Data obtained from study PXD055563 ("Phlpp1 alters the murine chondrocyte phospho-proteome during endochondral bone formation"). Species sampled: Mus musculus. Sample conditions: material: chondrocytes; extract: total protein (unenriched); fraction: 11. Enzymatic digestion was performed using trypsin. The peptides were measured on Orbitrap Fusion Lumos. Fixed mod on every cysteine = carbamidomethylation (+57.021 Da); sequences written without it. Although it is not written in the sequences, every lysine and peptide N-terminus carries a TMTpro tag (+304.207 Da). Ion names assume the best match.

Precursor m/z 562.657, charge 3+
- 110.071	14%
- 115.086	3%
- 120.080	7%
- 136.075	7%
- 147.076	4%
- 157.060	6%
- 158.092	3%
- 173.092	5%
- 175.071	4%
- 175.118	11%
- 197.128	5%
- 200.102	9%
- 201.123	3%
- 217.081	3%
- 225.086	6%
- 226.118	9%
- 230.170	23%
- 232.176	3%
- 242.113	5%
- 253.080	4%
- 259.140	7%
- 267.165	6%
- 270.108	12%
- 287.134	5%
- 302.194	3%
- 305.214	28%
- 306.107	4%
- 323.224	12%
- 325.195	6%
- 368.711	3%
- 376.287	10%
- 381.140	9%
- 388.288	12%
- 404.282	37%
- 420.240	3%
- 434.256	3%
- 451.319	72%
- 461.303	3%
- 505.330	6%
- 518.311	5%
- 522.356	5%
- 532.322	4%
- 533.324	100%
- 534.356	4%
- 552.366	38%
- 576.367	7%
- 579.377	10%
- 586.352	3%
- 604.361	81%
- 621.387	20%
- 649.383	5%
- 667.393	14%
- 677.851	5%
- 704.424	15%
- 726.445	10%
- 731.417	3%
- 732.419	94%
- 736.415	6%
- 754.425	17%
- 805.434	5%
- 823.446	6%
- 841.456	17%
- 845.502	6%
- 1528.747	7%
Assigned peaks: y1 +K 451.319; y2 +T 552.366; y3 +D 667.393; y4 +S 754.425; y5 +S 841.456; b1 +V 404.282; b2 +E 533.324; b3 +A 604.361; b4 +Q 732.419; b5 +L 845.502; y2-H2O 534.356; y3-H2O 649.383; y3-H2O++ 325.195; y4-H2O 736.415; y4-H2O++ 368.711; y5-H2O 823.446; b3-H2O 586.352; a1 376.287; a2 505.330; a3 576.367; a4 704.424; int SS-CO 147.076; int SS-H2O 157.060; int SS 175.071; int AQ 200.102; int LS 201.123; int DT 217.081; cleaved tag 305.214
Candidate: VEAQLSSDTK - 0.99
Mods: only the fixed ones; Elemental formula: C60[13C]14H126N14[15N]4O25; Share of listed intensity explained: 70%; Cleavages seen: 9 of 9; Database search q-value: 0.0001; Protein's organism: Mus musculus; Observed mass: 1684.949 Da; Residues whose order the peaks leave open: none